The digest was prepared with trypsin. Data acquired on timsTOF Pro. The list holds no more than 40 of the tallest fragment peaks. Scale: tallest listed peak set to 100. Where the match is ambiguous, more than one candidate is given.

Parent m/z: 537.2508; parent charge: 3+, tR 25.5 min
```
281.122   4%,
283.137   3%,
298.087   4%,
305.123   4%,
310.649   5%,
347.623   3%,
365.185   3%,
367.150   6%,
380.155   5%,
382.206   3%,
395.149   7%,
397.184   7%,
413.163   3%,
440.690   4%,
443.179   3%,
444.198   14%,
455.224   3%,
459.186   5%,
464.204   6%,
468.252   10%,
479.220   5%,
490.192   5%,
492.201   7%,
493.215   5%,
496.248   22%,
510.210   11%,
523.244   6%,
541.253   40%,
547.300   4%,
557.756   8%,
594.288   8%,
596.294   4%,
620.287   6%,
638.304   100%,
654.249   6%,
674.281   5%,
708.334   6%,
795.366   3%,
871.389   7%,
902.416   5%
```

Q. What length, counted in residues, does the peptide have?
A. The peptide is 14 residues long.

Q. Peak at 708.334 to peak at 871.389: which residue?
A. Gap of 163.055 observed, consistent with residue mass 163.063 for tyrosine (Y).

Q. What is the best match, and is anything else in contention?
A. NPQGVPDYTPPC[+57.0215]HK
Posterior probability: 0.99

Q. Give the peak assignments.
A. 283.137: int PQG | 380.155: b4-NH3 | 382.206: int PQGV | 395.149: int PC[+57.0215]H | 397.184: b4 | 444.198: y3 | 468.252: a5 | 479.220: b5-NH3 | 492.201: int PPC[+57.0215]H | 496.248: b5 | 523.244: y4-H2O | 541.253: y4 | 557.756: y9^2+ | 594.288: int PQGVPD | 638.304: y5 | 708.334: b7 | 871.389: b8 | 902.416: y7

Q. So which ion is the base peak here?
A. m/z 638.304 represents y5, namely the last 5 residues (PPCHK), charge 1+.

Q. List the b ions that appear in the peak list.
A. b4, b5, b7 and b8.

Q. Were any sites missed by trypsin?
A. It has none.

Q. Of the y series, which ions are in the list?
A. y3, y4, y5, y7 and y9.